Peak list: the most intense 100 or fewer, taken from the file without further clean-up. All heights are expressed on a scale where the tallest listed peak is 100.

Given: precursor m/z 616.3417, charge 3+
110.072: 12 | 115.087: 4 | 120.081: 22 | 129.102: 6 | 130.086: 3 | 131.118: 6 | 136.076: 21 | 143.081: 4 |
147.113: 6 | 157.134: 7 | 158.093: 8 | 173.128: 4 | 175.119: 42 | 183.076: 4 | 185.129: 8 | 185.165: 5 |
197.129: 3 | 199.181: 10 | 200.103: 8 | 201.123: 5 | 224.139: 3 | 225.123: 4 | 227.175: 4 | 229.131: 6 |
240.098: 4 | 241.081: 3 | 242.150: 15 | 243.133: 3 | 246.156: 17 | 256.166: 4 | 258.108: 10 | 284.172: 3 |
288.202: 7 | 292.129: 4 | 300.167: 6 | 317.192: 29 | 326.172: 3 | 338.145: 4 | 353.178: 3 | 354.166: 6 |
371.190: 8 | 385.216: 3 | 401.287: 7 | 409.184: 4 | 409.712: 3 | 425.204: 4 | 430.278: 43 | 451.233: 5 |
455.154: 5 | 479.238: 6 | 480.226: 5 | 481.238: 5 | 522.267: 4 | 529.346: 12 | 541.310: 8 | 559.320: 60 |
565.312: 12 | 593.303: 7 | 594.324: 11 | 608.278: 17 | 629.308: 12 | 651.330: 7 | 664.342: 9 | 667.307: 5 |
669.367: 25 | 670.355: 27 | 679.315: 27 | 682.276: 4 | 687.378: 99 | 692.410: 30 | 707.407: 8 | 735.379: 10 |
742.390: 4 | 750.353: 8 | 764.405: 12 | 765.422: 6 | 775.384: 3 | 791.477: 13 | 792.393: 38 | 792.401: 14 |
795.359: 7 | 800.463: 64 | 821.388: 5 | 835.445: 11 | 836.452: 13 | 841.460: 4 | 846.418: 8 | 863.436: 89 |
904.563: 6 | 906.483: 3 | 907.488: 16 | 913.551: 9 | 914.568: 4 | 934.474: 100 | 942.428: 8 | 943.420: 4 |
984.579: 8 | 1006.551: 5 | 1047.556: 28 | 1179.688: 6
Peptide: AQAAHEALAALLQELAAR
Probability correct: 99%
Modified residues: none
Molecular formula: C80H135N25O25
Calculated monoisotopic mass: 1846.0061 Da
Share of listed intensity explained: 68%
Bonds covered: 14 of 17
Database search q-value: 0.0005
Neutral mass: 1846.003 Da
Order not fixed by the main ion series: A1-Q2, A3-H5
Peak annotations: {"175.12": "y1", "246.16": "y2", "317.19": "y3", "430.28": "y4", "559.32": "y5", "687.38": "y6", "800.46": "y7", "913.55": "y8", "984.58": "y9", "200.10": "b2", "479.24": "b5", "608.28": "b6", "679.32": "b7", "792.40": "b8", "863.44": "b9", "934.47": "b10", "1047.56": "b11", "158.09": "y1-NH3", "229.13": "y2-NH3", "300.17": "y3-NH3", "541.31": "y5-H2O", "669.37": "y6-H2O", "670.36": "y6-NH3", "183.08": "b2-NH3", "846.42": "b9-NH3", "764.41": "a8", "835.45": "a9", "906.48": "a10", "115.09": "internal-AA-CO", "143.08": "internal-AA", "157.13": "internal-AL-CO", "185.13": "internal-AL", "199.18": "internal-LL-CO", "225.12": "internal-EL-H2O", "227.18": "internal-LL", "240.10": "internal-QE-H2O", "242.15": "internal-LQ", "243.13": "internal-EL", "256.17": "internal-ALA", "258.11": "internal-QE", "338.15": "internal-AHE", "371.19": "internal-LQE", "409.18": "internal-AAHE", "451.23": "internal-HEAL", "110.07": "immonium H"}

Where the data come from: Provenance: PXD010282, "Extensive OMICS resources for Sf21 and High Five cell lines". Species in the dataset: Spodoptera frugiperda and Trichoplusia ni. Sample details: strain: Sf21; material: cells; extract: tryptic peptides, high pH reversed-phase prefractionated; method: MaxQuant Andromeda peak list, HCD FTMS. The proteins underwent trypsin digestion. Multiply charged fragments may be listed at their singly charged m/z, since the data were charge-deconvoluted.